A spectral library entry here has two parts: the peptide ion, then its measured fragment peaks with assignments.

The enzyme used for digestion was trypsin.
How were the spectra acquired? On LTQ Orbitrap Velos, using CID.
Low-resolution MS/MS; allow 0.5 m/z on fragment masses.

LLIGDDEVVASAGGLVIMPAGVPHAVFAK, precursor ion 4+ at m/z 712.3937
477.91 <403> 510.32 <356> 513.19 <655> 527.34 <449>
538.43 <317> 547.50 <5991>[y11²⁺] 548.33 <874> 556.54 <1016>
557.49 <323> 563.41 <485> 583.47 <2751> 592.56 <724>
599.51 <607> 611.72 <361> 613.01 <5381>[y12²⁺] 613.93 <553>
620.92 <1471> 631.82 <360> 634.46 <389> 640.28 <401>
648.48 <457> 649.50 <3618>[b14²⁺] 650.43 <994> 652.70 <342>
655.46 <400> 668.24 <527> 669.51 <10000>[y13²⁺] 670.42 <1490>
675.77 <343> 676.37 <394> 679.24 <398> 680.57 <358>
682.45 <316> 684.46 <520> 689.85 <376> 691.94 <559>
694.27 <1119> 695.47 <726> 696.53 <344> 697.39 <465>
698.65 <410> 699.79 <444> 700.67 <867> 703.18 <1172>
718.81 <443> 719.52 <414> 726.51 <648> 727.53 <387>
733.68 <423> 734.70 <618> 755.59 <6040>[b16²⁺] 756.59 <554>
769.45 <963>[y7] 775.65 <1733>[y15²⁺] 776.67 <530> 787.01 <414>
790.35 <393> 804.11 <2947>[y16²⁺] 805.18 <897> 812.18 <3860>[b17²⁺]
813.26 <1283> 813.94 <829> 818.94 <588> 830.46 <389>
832.70 <7573>[y17²⁺] 833.54 <1294> 839.73 <651> 840.67 <403>
842.65 <332> 854.62 <481> 855.48 <1119>[b8] 856.56 <828>
868.36 <2468> 874.30 <1295>[y27³⁺] 874.93 <358> 877.43 <1032>[b18²⁺]
878.22 <514> 881.70 <334> 896.66 <963> 897.60 <704>
911.41 <811>[y19²⁺] 912.30 <486> 917.75 <373> 947.32 <798>
953.98 <312> 954.68 <974>[b9] 955.64 <625>[b9 13C] 975.27 <559>
982.63 <439> 1011.25 <379> 1012.60 <405> 1025.64 <820>[b10]
1026.71 <367>[b10 13C] 1057.09 <537> 1093.58 <961>[y11] 1094.60 <835>
1095.65 <316> 1106.43 <318> 1297.68 <1301>[b14] 1298.77 <703>[b14 13C]
P(correct): 99%

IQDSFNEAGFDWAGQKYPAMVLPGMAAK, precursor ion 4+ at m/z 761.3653
474.26 <1865> 516.88 <723> 528.62 <712> 543.44 <2847>[y11²⁺]
573.39 <3376> 574.35 <6807>[y6] 575.32 <979>[y6 13C] 599.29 <867>
641.87 <1267> 644.39 <4426> 645.44 <1411> 653.50 <1354>
668.98 <747> 671.89 <3206> 672.67 <820> 685.86 <1848>
687.35 <3552>[y7] 688.32 <823>[y7 13C] 694.29 <1711> 695.10 <1460>
698.59 <1461> 702.16 <818> 704.18 <803> 705.06 <1333>
706.12 <818> 709.49 <3733> 715.46 <1060> 718.37 <749>
723.91 <735> 731.69 <1042> 733.51 <878> 734.54 <721>
741.35 <723>[b13²⁺] 742.23 <1256> 743.29 <2167> 744.28 <1674>
747.38 <722> 748.75 <1443> 749.51 <1367> 752.12 <988>
781.57 <1229>[y15²⁺] 786.31 <10000>[y8] 787.46 <1038>[y8 13C] 816.80 <992>
818.59 <783> 819.61 <7476> 820.57 <1234> 823.94 <9116>
829.52 <1230> 846.23 <802> 846.98 <739> 854.87 <2263>
855.66 <1273> 875.58 <1039> 878.22 <892> 886.55 <5005>
887.56 <1832> 889.76 <975> 896.49 <1274> 898.22 <1475>[b16²⁺]
899.08 <1009> 899.82 <862> 904.24 <1831> 905.17 <1843>
909.79 <733>[y17²⁺] 917.57 <2209>[y9] 918.79 <968> 923.64 <899>
928.76 <1294> 931.94 <742> 932.61 <879> 938.36 <1108>
947.73 <717> 961.66 <823> 965.80 <1736> 966.63 <999>
968.82 <710> 969.66 <1283> 979.43 <4414>[b17²⁺] 980.04 <3899>
988.66 <823>[y10] 999.63 <1236> 1002.78 <1138> 1003.74 <880>
1016.23 <4053> 1017.14 <966> 1018.76 <2329> 1019.61 <874>
1032.61 <916> 1054.62 <2944> 1063.78 <6353>[b19²⁺] 1085.57 <2556>[y11]
1086.66 <926>[y11 13C] 1129.30 <3979>[b20²⁺] 1130.43 <823> 1151.54 <1099>
1178.88 <4714>[b21²⁺] 1282.51 <1289> 1283.49 <1075> 1395.71 <836>
P(correct): 99%